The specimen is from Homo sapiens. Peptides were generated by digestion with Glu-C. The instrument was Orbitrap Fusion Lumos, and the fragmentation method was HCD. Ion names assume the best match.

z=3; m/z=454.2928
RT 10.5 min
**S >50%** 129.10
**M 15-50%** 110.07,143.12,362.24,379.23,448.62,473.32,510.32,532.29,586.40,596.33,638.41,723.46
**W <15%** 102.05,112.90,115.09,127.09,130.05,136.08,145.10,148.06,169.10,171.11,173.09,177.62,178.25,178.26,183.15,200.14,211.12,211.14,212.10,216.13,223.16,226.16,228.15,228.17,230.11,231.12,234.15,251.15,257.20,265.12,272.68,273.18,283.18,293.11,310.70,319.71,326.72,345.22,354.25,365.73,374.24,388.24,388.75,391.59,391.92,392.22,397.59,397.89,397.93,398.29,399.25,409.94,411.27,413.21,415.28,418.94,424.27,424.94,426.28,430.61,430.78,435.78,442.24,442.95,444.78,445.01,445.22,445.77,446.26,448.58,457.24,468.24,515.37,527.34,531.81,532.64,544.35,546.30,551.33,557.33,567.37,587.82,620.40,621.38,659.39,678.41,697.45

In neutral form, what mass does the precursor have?
Neutral mass: 1359.857 Da; formula: (m/z − 1.00728) × 3.

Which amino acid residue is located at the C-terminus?
Alanine, i.e. A.

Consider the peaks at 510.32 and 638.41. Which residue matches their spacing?
The residue mass of lysine (K) is 128.09, which matches the gap of 128.09.

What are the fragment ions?
345.22 is y3 | 473.32 is y4 | 586.40 is y5 | 723.46 is y6 | 362.24 is y6^2 | 426.28 is y7^2 | 567.37 is y10^2 | 430.61 is y11^3 | 228.15 is b2 | 510.32 is b5 | 638.41 is b6 | 319.71 is b6^2 | 388.24 is b7^2 | 444.78 is b8^2 | 171.11 is y2-18 | 211.12 is b2-17 | 620.40 is b6-18 | 621.38 is b6-17 | 310.70 is b6-18^2 | 379.23 is b7-18^2 | 435.78 is b8-18^2 | 448.62 is precursor-17^3 | 283.18 is int GPK | 354.25 is int PKK | 398.29 is int LKR | 411.27 is int GPKK | 110.07 is imm(H)

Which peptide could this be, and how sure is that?
ARGPKKHLKRVA
Confidence: confident